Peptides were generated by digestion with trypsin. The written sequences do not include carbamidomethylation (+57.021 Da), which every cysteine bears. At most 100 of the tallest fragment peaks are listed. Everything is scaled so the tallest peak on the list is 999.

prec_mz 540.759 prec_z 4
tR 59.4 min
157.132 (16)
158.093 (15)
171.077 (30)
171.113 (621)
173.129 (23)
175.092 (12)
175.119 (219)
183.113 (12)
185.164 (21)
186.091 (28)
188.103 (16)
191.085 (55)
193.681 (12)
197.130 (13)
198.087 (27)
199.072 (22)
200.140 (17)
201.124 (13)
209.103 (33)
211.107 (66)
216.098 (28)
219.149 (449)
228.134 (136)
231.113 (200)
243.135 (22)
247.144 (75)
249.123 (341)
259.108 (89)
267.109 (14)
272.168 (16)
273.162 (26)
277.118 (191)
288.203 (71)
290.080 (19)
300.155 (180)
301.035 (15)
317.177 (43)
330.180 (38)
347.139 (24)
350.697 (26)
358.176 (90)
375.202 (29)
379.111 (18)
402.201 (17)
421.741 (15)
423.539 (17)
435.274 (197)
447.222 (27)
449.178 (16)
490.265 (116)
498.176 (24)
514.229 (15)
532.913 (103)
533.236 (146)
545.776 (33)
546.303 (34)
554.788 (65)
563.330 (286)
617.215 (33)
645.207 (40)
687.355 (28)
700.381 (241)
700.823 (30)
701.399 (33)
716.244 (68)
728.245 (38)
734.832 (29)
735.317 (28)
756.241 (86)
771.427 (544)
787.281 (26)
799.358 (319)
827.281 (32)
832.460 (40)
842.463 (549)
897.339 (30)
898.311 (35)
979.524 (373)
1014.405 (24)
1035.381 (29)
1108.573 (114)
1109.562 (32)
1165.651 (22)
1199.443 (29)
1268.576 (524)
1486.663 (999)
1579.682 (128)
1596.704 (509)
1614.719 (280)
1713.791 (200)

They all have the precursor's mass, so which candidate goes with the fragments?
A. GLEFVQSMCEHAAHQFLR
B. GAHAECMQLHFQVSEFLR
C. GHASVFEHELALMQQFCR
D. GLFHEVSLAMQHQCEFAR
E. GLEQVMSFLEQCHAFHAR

A (GLEFVQSMCEHAAHQFLR).

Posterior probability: 99%
Fragment annotation: y1 +R 175.119, y2 +L 288.203, y3 +F 435.274, y4 +Q 563.330, y5 +H 700.381, y5++ 350.697, y6 +A 771.427, y7 +A 842.463, y7++ 421.741, y8 +H 979.524, y8++ 490.265, y9 +E 1108.573, y9++ 554.788, y10 +C 1268.576, y10+++ 423.539, y12 +SM 1486.663, y13 +Q 1614.719, y14 +V 1713.791, b2 +GL 171.113, b3 +E 300.155, b4 +F 447.222, b5 +V 546.303, b14++ 799.358, b14+++ 533.236, y1-NH3 158.093, y9-H2O++ 545.776, y12-H2O++ 734.832, y12-NH3++ 735.317, y13-H2O 1596.704, b14-H2O 1579.682, int QS-CO 188.103, int QS-H2O 198.087, int VQ-CO 200.140, int HA 209.103, int QS 216.098, int FV-CO 219.149, int VQ 228.134, int LE 243.135, int FV 247.144, int EF-CO 249.123, int EF-H2O 259.108, int EH 267.109, int EF 277.118, int CE 290.080, int QSM 347.139, int FVQ 375.202, int SMC 379.111, int CEHA 498.176